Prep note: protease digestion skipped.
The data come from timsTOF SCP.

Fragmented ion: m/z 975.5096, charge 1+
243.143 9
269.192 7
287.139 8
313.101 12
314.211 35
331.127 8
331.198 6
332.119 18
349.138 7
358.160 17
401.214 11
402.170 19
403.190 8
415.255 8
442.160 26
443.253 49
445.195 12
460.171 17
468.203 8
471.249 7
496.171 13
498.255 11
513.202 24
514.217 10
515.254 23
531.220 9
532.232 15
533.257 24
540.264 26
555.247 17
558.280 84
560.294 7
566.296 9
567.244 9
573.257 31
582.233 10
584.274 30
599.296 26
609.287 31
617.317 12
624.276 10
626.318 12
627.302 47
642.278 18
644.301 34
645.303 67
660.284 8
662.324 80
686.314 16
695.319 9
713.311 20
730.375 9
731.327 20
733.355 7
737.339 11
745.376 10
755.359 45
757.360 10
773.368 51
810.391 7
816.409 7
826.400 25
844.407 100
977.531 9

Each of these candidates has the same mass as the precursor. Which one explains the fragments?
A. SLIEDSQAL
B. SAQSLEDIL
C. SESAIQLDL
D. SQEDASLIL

Select A (SLIEDSQAL).

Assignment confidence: confident
Peak labels:
mz,ion
287.139,int(SQA)
314.211,b3
331.127,int(DSQ)
331.198,y3
358.160,int(IED)
415.255,a4
443.253,b4
445.195,int(IEDS)
460.171,int(EDSQ)
471.249,int(LIED)
515.254,y5-H2O
533.257,y5
540.264,b5-H2O
558.280,b5
617.317,a6
627.302,b6-H2O
644.301,y6-H2O
645.303,b6
745.376,a7
755.359,b7-H2O
773.368,b7
816.409,a8
826.400,b8-H2O
844.407,b8